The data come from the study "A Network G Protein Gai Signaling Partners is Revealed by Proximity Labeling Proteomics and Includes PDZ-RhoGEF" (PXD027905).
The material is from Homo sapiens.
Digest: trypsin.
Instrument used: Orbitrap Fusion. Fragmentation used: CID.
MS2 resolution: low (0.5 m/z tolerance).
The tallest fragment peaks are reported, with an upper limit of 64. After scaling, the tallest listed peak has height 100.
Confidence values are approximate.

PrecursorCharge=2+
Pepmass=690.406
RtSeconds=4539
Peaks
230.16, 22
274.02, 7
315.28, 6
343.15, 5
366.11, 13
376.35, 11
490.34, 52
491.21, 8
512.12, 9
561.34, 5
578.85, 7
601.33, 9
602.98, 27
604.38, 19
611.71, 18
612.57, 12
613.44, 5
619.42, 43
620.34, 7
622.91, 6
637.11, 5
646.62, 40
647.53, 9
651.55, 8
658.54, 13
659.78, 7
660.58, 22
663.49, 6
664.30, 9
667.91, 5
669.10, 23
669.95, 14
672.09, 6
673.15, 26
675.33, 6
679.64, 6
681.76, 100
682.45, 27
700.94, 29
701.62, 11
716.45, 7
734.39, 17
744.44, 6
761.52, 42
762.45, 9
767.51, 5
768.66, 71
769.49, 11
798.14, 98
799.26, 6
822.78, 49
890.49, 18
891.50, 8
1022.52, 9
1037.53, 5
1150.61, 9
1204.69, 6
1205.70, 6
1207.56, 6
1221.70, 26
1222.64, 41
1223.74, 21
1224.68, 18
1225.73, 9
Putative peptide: (+229.16)-IFRDEGGK(+229.16)
Chance of being right: 0.99
Chemical formula: C56[13C]8H104N14[15N]2O17
Explained intensity: 33%
Cleavages seen: 4 of 7
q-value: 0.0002
From protein: ADP/ATP translocase 3 (SLC25A6, P12236)
Marked peaks:
* 315.28 = a1
* 343.15 = b1
* 376.35 = y1
* 490.34 = y3 or b2
* 601.33 = y4-18
* 619.42 = y4
* 620.34 = y4+i
* 646.62 = b3
* 647.53 = b3+i
* 681.76 = precursor-18^2
* 716.45 = y5-18
* 734.39 = y5
* 744.44 = b4-17
* 761.52 = b4
* 762.45 = b4+i
* 890.49 = y6 or b5
* 1037.53 = y7